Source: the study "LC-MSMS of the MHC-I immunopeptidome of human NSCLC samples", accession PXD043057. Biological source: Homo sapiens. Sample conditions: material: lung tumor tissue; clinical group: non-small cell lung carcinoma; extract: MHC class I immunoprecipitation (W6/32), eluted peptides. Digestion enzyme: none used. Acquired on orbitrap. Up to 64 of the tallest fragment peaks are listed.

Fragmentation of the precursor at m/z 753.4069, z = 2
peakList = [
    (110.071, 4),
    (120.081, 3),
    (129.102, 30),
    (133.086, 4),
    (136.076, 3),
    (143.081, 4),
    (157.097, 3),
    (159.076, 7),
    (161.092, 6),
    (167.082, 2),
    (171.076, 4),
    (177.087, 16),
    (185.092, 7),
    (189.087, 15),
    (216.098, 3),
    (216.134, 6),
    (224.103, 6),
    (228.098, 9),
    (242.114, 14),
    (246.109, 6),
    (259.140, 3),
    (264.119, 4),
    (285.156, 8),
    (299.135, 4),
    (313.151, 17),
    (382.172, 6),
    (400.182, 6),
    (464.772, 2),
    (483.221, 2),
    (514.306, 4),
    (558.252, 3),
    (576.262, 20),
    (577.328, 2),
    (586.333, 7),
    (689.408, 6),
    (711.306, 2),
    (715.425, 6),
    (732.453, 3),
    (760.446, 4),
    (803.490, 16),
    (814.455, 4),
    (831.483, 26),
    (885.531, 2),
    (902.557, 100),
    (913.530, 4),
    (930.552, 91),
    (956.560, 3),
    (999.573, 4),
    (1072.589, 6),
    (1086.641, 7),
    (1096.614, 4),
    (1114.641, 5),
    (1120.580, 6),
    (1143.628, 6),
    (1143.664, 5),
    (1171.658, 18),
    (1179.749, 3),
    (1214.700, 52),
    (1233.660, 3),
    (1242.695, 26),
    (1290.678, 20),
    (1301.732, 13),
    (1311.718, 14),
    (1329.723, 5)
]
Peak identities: 120.081 = imm(F); 143.081 = internal AA; 157.097 = internal PS-CO; 159.076 = y2-H2O; 161.092 = internal ST-CO; 167.082 = internal PS-H2O; 171.076 = internal ST-H2O; 177.087 = y2; 185.092 = internal PS; 189.087 = internal ST; 216.098 = internal SGA; 216.134 = b2; 224.103 = internal PSG-H2O; 242.114 = internal PSG; 246.109 = y3-H2O; 264.119 = y3; 313.151 = internal PSGA; 400.182 = internal PSGAS; 514.306 = b10^2+; 558.252 = y7-H2O; 576.262 = y7; 577.328 = b12-H2O^2+; 586.333 = b12^2+; 689.408 = b6; 732.453 = a7; 760.446 = b7; 803.490 = a8; 814.455 = b8-NH3; 831.483 = b8; 902.557 = a9; 913.530 = b9-NH3; 930.552 = b9; 1086.641 = a11; 1114.641 = b11; 1120.580 = y12; 1143.664 = a12; 1171.658 = b12; 1214.700 = a13; 1233.660 = y13; 1242.695 = b13; 1290.678 = y14; 1301.732 = a14; 1311.718 = b14-H2O; 1329.723 = b14
Rank 1: SKGLFRAAVPSGASTG
Estimated confidence: very strong
Alternative assignments: none in contention
PTMs: none
Molecular formula: C65H108N20O21
Monoisotopic mass: 1504.7998 Da
Backbone bonds with an ion: 12 of 15
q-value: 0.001
Protein match: Alpha-enolase (ENO1, P06733)
Taxon: Homo sapiens